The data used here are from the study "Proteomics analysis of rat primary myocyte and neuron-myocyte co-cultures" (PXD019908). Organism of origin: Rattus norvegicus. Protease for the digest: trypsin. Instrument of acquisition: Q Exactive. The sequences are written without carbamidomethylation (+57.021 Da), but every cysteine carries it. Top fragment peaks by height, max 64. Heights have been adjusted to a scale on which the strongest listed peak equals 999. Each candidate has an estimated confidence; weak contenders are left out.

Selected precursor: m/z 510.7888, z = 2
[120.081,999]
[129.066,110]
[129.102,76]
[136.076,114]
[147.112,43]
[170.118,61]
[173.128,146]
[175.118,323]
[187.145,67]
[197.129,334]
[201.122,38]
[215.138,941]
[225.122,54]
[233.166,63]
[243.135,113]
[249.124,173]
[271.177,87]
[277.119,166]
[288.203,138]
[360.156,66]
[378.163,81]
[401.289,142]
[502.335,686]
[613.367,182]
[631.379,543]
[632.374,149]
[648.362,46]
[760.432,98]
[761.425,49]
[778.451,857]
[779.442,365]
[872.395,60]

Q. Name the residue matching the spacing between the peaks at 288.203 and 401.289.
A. Gap of 113.086 observed, consistent with residue mass 113.084 for leucine or isoleucine (L/I).

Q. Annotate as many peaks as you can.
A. {"F immonium": 120.081, "a2": 215.138, "y6": 778.451, "y4": 502.335, "y5": 631.379, "y1": 175.118, "y5-H2O": 613.367, "int FE-CO": 249.124, "int FE": 277.119, "y3": 401.289, "y2": 288.203, "b2": 243.135, "y6-H2O": 760.432, "y2-NH3": 271.177, "b2-H2O": 225.122, "y6-NH3": 761.425}

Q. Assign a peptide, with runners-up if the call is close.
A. EIFETLIR [99%]

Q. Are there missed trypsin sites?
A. No, none.

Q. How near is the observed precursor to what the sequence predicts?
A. The error is -2.1 ppm, given a calculated m/z of 510.7898.

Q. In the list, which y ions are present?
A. y1, y2, y3, y4, y5 and y6.

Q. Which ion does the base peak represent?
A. Ion: F immonium. m/z: 120.081. Corresponds to the immonium ion of phenylalanine.